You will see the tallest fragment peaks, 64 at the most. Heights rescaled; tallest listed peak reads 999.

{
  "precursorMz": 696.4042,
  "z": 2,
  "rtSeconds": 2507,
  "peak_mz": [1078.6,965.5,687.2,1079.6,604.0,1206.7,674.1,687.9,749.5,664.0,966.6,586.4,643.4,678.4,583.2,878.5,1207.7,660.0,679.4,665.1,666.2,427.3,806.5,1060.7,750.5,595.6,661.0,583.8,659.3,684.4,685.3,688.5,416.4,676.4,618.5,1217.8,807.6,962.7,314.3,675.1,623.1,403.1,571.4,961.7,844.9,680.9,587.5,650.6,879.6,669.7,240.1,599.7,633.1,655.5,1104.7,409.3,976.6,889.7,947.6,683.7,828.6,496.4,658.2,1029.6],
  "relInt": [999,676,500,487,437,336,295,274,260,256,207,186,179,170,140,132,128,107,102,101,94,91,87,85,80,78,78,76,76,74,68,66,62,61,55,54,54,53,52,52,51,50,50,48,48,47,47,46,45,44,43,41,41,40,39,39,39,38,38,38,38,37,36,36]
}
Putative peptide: K[Carbamidomethyl]KLSEYGLQLR (0.55); or [Carbamidomethyl]-KKLSEYGLQLR (0.35)
Source protein: Small ribosomal subunit protein uS4 (rpsD, A6QHQ3); Protein's organism: Staphylococcus aureus; Precursor neutral mass: 1390.794 Da
Fragment annotation, assuming the first: 416.4 [y3 +QLR], 586.4 [y5 +GL], 749.5 [y6 +Y], 878.5 [y7 +E], 965.5 [y8 +S], 1078.6 [y9 +L], 1206.7 [y10 +K], 604.0 [y10++], 314.3 [b2 +K[Carbamidomethyl]K], 427.3 [b3 +L], 643.4 [b5 +SE], 806.5 [b6 +Y], 976.6 [b8 +GL], 1104.7 [b9 +Q], 1217.8 [b10 +L], 947.6 [y8-H2O], 1060.7 [y9-H2O], 409.3 [b3-H2O], 496.4 [b4-H2O], 687.2 [prec-H2O++], 587.5 [y5 13C], 750.5 [y6 13C], 807.6 [b6 13C], 879.6 [y7 13C], 966.6 [y8 13C], 1079.6 [y9 13C], 1207.7 [y10 13C]

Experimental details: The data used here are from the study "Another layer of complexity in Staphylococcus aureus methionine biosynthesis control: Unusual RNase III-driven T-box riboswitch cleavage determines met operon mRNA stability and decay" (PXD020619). Sample: Staphylococcus aureus subsp. aureus str. Newman. Recorded for this sample: strain: Newman; material: cells; medium: chemically defined medium without methionine; treatment: methionine addition after methionine deprivation; dose: 10 mM methionine; time: 60 min after methionine addition; method: Orbitrap Elite, label-free. The proteins had been digested by trypsin. Fragmentation mode: CID. The fragment scans are low resolution (about ±0.5 m/z).